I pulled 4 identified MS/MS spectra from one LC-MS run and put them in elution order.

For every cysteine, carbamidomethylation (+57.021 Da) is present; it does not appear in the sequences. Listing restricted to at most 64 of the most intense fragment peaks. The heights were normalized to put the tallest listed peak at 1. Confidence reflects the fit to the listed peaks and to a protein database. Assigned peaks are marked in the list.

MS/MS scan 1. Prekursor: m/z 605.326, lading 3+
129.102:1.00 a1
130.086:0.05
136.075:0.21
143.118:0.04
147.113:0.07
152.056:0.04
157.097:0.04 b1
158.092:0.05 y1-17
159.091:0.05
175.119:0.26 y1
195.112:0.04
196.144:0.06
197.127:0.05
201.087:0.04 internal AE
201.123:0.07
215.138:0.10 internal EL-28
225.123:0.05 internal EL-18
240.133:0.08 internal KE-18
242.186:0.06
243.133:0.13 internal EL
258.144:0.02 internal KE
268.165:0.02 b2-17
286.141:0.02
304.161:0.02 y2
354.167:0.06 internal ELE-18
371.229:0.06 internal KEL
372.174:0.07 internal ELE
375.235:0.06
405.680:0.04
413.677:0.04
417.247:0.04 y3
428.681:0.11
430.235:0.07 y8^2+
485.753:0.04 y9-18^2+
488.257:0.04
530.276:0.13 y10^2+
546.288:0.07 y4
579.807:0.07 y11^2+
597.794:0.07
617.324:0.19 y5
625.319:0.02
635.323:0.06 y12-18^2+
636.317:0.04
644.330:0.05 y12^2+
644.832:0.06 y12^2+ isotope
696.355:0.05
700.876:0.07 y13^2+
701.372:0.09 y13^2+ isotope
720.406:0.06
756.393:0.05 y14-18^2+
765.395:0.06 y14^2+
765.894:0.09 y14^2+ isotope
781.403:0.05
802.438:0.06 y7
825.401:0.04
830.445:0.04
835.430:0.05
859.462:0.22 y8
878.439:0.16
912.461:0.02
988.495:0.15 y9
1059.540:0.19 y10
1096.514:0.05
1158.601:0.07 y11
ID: (carb)-LKELEVAEGGKAELER, probability 0.99
Mods: carbamylation on the N-terminus
Protein's organism: Homo sapiens
Observed mass: 1812.956 Da

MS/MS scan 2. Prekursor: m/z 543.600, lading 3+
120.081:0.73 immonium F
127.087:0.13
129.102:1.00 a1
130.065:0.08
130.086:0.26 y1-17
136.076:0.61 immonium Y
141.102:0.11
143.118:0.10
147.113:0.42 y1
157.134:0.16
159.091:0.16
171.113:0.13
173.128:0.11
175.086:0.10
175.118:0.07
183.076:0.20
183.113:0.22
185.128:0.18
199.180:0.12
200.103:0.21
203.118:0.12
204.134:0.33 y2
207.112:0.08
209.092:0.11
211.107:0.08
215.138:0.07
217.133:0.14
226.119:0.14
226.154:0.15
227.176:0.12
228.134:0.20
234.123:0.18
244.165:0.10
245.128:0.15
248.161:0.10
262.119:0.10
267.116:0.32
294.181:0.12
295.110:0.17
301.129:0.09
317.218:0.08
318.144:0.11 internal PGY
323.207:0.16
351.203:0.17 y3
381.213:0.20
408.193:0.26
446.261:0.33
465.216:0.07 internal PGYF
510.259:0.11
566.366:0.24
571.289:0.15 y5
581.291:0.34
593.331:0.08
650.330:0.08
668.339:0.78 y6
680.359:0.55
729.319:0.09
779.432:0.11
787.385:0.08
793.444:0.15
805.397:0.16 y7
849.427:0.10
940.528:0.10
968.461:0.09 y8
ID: (carb)-INFDKYHPGYFGK, probability 0.98
Mods: carbamylation on the N-terminus
Protein's organism: Homo sapiens
Observed mass: 1627.778 Da

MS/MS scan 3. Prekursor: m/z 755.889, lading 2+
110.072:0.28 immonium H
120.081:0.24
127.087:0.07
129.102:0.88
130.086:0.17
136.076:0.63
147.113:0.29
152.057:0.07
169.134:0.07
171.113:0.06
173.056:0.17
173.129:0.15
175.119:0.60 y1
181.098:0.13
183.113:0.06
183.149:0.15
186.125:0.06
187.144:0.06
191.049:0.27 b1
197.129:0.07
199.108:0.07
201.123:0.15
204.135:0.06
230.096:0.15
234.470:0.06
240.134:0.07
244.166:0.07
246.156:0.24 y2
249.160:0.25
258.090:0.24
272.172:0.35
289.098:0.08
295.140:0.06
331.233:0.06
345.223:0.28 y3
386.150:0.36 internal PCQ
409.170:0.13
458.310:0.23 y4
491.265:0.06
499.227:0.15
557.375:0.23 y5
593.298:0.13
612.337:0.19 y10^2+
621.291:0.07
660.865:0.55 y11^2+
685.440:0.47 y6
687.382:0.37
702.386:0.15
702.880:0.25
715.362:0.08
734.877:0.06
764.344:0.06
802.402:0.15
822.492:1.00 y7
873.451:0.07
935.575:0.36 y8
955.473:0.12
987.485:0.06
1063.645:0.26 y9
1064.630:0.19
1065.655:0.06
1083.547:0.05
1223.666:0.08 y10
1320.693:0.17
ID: (carb)-M(ox)PCQLHQVIVAR, probability 0.90
Mods: carbamylation on the N-terminus and oxidation on M1
Protein's organism: Homo sapiens
Observed mass: 1509.763 Da

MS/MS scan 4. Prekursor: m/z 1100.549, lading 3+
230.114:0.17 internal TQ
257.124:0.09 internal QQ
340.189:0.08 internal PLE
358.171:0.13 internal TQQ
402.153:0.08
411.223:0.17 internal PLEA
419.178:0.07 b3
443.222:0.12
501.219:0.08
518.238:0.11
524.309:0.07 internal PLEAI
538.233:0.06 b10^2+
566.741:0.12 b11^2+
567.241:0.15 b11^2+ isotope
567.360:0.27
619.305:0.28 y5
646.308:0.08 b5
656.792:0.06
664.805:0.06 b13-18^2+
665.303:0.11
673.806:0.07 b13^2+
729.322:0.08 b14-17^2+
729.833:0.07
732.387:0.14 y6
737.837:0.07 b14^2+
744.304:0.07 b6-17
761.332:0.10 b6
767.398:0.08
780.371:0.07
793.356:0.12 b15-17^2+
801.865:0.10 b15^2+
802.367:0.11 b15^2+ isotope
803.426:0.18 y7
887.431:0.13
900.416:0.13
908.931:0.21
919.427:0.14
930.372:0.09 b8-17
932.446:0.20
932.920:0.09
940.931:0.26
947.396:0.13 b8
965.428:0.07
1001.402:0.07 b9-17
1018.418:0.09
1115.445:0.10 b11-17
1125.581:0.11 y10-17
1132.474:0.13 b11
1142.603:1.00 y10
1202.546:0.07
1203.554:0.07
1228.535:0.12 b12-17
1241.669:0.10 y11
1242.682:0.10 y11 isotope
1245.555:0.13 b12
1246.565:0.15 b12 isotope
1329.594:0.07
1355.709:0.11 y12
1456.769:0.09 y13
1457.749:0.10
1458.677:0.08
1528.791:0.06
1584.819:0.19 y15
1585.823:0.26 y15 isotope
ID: (carb)-HTHVQDGEAGGITQQIGATNVPLEAINEQTK, probability 0.99
Mods: carbamylation on the N-terminus
Protein's organism: Homo sapiens
Observed mass: 3298.625 Da

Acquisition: The biological material was derived from Homo sapiens. Recorded for this sample: material: lung tissue; clinical group: lung squamous cell carcinoma tumor; method: label-free LC-MS/MS, Q Exactive, basic reversed-phase fractionation; fraction: bRPLC fraction 04. Proteolysis: trypsin. Fragment ions were generated by HCD.